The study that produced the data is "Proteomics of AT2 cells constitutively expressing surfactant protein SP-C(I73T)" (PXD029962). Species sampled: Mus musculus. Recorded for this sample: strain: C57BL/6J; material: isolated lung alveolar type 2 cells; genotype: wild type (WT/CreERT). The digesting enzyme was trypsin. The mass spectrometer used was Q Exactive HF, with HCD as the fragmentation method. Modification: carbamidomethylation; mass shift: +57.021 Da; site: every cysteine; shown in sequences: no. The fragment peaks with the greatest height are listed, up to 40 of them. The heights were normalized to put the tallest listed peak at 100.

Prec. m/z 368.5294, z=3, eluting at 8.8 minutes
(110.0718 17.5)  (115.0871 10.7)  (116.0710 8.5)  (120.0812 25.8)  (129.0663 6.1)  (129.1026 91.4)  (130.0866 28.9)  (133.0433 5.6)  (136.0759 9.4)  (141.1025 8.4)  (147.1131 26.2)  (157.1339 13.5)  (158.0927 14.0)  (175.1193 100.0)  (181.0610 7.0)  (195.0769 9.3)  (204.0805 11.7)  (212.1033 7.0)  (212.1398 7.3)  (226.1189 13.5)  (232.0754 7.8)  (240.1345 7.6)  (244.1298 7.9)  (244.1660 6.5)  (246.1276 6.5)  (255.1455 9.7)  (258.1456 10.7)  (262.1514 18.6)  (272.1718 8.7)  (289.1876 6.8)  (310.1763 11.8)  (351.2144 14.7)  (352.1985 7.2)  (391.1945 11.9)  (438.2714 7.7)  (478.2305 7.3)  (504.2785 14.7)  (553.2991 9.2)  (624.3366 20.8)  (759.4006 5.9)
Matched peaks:
mz,ion
147.11,y1
289.19,y3
129.10,y1-18
130.09,y1-17
Sequences that fit:
* SQGADKDLAAK [60%]
* something else [40%]
Observed mass: 1102.566 Da